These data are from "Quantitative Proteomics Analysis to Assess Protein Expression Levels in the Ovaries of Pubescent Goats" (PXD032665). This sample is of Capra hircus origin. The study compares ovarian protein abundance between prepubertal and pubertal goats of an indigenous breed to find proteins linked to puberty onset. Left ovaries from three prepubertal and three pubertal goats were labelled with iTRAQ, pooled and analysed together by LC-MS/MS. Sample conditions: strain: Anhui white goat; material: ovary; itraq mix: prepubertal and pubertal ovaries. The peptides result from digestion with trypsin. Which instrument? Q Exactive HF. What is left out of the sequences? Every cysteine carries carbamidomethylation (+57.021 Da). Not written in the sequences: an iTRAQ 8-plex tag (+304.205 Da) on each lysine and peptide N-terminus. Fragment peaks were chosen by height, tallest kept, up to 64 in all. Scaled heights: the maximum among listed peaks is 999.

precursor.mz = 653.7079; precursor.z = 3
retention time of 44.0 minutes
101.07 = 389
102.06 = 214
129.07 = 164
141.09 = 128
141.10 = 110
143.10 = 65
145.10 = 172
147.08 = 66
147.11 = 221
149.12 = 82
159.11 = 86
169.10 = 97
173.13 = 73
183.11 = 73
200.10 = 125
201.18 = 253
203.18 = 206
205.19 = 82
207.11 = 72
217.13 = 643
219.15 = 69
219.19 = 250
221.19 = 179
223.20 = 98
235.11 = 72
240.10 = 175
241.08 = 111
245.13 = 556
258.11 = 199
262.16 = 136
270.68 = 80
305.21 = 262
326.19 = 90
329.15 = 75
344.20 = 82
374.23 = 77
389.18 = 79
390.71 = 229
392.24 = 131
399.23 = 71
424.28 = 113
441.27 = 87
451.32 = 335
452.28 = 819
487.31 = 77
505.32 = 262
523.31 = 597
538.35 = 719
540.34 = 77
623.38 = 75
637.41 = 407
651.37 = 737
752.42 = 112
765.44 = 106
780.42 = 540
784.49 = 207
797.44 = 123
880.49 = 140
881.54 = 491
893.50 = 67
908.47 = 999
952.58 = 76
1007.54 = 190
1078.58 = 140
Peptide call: FAQEQVAPFVSK - confident
Formula: C77[13C]14H143N21[15N]2O24
Precursor mass error: -3.5 ppm
Explained intensity: 69%
Order not fixed by the main ion series: none
Ion assignments:
ion	m/z
b5+	908.47
b1+	452.28
b3+	651.37
y2+	538.35
int(PF-CO)	217.13
b2+	523.31
int(PF)	245.13
b4+	780.42
y5+	881.54
y3+	637.41
imm Q	101.07
y1+	451.32
tag ion	305.21
imm E	102.06
y4+	784.49
int(QE)	258.11
b6+	1007.54
int(QE-H2O)	240.10
b7+	1078.58
int(AQ)	200.10
a1+	424.28
a4+	752.42
int(AP-CO)	141.10
int(AP)	169.10
y5++	441.27
y6+	952.58
a3+	623.38
int(AQE)	329.15